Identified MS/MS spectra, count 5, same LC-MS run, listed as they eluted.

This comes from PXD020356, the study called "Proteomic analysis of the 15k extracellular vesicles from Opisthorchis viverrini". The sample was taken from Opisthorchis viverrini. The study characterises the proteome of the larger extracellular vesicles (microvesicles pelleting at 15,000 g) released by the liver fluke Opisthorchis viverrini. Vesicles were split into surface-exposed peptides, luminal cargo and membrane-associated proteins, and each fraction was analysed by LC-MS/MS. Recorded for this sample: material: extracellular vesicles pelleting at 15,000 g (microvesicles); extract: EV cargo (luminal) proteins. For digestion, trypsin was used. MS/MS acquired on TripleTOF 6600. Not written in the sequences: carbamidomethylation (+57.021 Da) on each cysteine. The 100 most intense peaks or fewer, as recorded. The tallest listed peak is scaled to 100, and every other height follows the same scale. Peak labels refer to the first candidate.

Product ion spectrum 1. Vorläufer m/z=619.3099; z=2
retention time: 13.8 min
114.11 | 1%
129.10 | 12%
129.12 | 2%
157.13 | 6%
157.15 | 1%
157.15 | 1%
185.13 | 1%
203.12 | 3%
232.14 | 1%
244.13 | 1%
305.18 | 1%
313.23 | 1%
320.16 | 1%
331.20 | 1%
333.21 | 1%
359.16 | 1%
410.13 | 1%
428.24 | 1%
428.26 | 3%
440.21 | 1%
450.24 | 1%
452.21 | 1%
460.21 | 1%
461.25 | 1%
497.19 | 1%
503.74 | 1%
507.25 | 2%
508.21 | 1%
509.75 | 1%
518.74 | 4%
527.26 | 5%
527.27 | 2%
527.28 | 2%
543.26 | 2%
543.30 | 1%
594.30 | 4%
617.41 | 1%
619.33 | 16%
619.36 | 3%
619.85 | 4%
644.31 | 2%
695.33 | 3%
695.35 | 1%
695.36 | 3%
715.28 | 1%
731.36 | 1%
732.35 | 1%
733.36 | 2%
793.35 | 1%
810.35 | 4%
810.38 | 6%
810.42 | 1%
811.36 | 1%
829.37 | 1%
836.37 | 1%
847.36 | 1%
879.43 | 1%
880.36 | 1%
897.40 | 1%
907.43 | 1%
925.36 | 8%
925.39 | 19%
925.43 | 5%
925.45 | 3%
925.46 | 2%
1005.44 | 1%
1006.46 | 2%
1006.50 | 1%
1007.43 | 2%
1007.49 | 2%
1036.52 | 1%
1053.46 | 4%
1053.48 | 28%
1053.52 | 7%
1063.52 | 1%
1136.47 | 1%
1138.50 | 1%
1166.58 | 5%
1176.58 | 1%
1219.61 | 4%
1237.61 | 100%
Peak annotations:
450.24	y3
594.30	y5
695.35	y6
810.38	y7
925.39	y8
1053.48	y9
527.26	y9 2+
1166.58	y10
185.13	b2
313.23	b3
428.26	b4
644.31	b6
731.36	b7
1063.52	b10
793.35	y7-NH3
518.74	y9-NH3 2+
157.13	a2
359.16	internal KDD
460.21	internal KDDT
Leading candidate: AIKDDTSGQFR, high, 99%
PTMs: none
Residues the ladder does not order: Q9-F10

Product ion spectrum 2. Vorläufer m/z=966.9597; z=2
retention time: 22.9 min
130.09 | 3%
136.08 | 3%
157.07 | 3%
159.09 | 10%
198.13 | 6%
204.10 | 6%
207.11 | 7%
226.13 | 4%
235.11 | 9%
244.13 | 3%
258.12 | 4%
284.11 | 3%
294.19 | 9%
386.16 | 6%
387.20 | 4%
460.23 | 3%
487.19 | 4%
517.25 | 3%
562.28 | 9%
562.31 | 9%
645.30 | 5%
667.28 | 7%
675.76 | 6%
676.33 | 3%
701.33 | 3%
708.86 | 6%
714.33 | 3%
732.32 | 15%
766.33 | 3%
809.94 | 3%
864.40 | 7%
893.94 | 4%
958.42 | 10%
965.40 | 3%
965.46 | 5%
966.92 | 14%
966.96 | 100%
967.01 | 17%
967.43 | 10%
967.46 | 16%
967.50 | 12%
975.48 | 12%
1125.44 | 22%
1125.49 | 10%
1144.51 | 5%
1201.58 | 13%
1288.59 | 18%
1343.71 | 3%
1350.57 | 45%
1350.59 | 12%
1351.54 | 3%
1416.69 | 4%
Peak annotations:
562.28	y5
975.48	y9
1201.58	y11
1288.59	y12
1416.69	y13
708.86	y13 2+
645.30	b6
732.32	b7
958.42	b9
1144.51	b10
130.09	y1-NH3
893.94	y16-H2O 2+
714.33	b7-H2O
Leading candidate: GAWSDKSPEWGGISAQEK, fairly high, 90%
PTMs: none
Residues the ladder does not order: G1-D5, P8-E9, G11-I13, S14-K18

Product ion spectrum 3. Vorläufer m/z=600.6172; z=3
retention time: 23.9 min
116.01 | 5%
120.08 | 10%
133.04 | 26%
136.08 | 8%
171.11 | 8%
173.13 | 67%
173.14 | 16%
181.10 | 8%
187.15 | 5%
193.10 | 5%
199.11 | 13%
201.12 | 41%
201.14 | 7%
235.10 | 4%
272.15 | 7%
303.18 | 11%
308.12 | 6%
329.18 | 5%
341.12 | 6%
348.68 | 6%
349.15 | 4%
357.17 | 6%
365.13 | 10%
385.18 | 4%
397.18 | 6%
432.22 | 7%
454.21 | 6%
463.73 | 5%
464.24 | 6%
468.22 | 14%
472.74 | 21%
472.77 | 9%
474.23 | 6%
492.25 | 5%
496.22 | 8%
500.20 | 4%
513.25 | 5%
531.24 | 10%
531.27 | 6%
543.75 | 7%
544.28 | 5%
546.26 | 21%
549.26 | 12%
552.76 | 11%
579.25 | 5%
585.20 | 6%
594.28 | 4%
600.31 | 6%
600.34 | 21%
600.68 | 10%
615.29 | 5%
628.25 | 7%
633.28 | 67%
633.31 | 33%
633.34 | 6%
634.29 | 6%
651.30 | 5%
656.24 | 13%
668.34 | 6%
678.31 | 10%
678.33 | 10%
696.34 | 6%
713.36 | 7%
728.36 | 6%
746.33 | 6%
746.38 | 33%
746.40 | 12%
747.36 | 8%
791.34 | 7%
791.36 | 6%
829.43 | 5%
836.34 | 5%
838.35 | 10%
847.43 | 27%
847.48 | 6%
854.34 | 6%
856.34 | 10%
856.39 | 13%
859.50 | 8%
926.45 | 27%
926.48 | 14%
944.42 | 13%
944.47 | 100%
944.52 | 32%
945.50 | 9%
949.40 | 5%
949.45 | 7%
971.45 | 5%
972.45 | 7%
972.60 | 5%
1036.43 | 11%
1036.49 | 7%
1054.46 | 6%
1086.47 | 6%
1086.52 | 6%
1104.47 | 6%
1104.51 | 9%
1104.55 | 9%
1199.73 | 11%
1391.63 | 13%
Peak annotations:
303.18	y2
432.22	y3
546.26	y4
633.28	y5
746.38	y6
847.43	y7
944.47	y8
472.74	y8 2+
1104.51	y9
552.76	y9 2+
201.12	b2
272.15	b3
329.18	b4
492.25	b5
549.26	b6
696.34	b7
1054.46	b10
615.29	y5-H2O
728.36	y6-H2O
926.48	y8-H2O
463.73	y8-H2O 2+
543.75	y9-H2O 2+
791.36	y14-H2O 2+
474.23	b5-H2O
678.33	b7-H2O
838.35	b8-H2O
173.13	a2
668.34	a7
171.11	internal VA
181.10	internal PT-H2O
199.11	internal PT
120.08	Imm-F
133.04	Imm-C(cam)
136.08	Imm-Y
Leading candidate: TVAGYGFCPTISNEQR, high, 99%
PTMs: only the fixed ones
Residues the ladder does not order: T1-V2, Q15-R16

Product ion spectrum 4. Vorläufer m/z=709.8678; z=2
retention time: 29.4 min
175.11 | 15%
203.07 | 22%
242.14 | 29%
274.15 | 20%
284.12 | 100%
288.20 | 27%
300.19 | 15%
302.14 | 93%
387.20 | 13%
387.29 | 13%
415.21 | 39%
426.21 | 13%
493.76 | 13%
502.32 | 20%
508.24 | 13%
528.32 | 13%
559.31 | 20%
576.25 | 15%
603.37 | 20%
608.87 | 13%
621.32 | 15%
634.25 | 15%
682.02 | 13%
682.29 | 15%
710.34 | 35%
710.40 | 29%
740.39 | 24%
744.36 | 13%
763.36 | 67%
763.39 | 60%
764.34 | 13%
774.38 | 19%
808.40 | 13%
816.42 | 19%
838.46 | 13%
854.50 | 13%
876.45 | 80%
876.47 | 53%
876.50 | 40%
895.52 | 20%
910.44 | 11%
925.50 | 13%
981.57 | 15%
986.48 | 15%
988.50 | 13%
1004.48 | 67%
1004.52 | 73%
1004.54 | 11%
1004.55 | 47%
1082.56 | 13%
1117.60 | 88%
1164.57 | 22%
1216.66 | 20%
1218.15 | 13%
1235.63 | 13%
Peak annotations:
288.20	y2
876.45	y7
1004.52	y8
1117.60	y9
559.31	y9 2+
1216.66	y10
203.07	b2
302.14	b3
415.21	b4
493.76	y8-H2O 2+
284.12	b3-H2O
Leading candidate: DSVLQLCTDVIR, fairly high, 90%
PTMs: only the fixed ones
Residues the ladder does not order: D1-S2, L6-V10, I11-R12

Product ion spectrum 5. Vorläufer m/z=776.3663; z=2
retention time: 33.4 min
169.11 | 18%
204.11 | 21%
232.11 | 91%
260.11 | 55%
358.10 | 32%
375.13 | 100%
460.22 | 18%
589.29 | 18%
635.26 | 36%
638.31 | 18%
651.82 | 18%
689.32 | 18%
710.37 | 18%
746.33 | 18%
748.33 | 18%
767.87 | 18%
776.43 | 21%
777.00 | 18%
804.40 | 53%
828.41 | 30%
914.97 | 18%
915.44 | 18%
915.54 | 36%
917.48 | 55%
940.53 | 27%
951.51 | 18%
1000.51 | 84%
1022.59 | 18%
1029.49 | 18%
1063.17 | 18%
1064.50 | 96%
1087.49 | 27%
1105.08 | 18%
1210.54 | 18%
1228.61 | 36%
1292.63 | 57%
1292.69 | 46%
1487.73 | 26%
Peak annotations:
804.40	y6
917.48	y7
1064.50	y8
1292.63	y10
260.11	b2
375.13	b3
635.26	b5
748.33	b6
638.31	y10-NH3 2+
232.11	a2
Leading candidate: CVDIM[Oxidation]LTNWLDR, fairly high, 90%
PTMs: oxidation on M5
Residues the ladder does not order: C1-V2, T7-R12